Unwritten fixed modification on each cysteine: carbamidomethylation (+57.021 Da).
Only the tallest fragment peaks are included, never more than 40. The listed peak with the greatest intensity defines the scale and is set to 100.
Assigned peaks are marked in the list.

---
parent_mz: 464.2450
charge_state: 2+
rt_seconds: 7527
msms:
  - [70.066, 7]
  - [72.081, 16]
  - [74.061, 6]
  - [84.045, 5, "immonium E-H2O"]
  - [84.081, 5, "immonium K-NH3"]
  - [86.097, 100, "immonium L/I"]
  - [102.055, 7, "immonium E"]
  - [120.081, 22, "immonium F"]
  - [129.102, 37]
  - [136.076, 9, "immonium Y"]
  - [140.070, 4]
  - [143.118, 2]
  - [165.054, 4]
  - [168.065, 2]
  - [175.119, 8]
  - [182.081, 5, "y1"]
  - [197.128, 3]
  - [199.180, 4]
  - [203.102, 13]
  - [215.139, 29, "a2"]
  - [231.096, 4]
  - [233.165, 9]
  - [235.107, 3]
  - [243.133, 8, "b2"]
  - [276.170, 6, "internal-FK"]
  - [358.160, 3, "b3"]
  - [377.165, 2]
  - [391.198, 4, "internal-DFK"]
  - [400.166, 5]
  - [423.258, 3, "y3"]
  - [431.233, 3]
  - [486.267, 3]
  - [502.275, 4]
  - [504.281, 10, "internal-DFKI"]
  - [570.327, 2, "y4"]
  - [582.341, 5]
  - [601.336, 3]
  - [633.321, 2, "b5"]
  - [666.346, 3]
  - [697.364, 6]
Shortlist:
* LEDFKIY	55%
* other	45%

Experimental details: This one is from Phormidium sp. OSCR. Conditions of this sample: material: cell pellet; treatment: 13C-bicarbonate (2% 13C); setting: stirred photobioreactor, 16:8 h light:dark. Digestion enzyme: trypsin. MS/MS on Q Exactive, fragmentation by HCD.